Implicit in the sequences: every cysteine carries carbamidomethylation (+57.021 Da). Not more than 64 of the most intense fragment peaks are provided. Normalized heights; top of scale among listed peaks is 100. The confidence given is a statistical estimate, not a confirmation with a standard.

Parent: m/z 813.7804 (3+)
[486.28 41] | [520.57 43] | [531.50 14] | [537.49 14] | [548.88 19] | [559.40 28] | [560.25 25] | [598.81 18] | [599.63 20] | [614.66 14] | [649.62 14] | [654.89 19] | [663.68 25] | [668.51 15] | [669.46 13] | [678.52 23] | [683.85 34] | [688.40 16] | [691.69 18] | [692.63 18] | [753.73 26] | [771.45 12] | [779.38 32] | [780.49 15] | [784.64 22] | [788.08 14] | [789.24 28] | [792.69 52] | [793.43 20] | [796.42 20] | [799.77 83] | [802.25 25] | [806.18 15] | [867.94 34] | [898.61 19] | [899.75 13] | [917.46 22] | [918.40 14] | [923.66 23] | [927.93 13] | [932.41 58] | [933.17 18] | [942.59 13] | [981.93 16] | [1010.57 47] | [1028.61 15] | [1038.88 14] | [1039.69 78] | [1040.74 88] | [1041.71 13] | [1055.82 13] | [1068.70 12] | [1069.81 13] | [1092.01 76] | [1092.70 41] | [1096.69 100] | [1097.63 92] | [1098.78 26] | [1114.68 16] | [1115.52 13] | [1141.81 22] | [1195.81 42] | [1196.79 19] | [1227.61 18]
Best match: QEYGVETKPVIVGPYTFVTLAK
Assignment confidence: 0.99
Molecular formula: C115H179N25O33 | Calculated mass: 2438.3097 Da | Mass error: +4.0 ppm | Protein's organism: Bacillus subtilis | Observed mass: 2438.319 Da | Order not fixed by the main ion series: Q1-E2, T7-I11, Y15-T16, V18-K22
Peak annotations: 520.57 -> y9^2+; 531.50 -> y5; 548.88 -> y10^2+; 654.89 -> y12^2+ or y18^3+; 678.52 -> y6; 688.40 -> b6-H2O; 867.94 -> y16^2+; 932.41 -> y17^2+; 942.59 -> y8; 981.93 -> y18^2+; 1010.57 -> y19^2+; 1039.69 -> y9; 1092.01 -> y20^2+; 1096.69 -> y10; 1195.81 -> y11; 1196.79 -> y11 isotope

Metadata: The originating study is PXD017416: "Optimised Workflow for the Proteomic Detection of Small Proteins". The analysed material came from Bacillus subtilis subsp. subtilis str. 168. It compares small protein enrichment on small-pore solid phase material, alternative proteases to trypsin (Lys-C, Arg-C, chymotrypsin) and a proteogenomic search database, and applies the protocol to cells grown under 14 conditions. Recorded for this sample: strain: 168 trp+; material: cells; extract: Lys-C digest; method: LTQ Orbitrap Elite, CID. Enzyme used for proteolysis: trypsin. MS/MS fragmentation: CID. Low-resolution MS/MS; allow 0.5 m/z on fragment masses.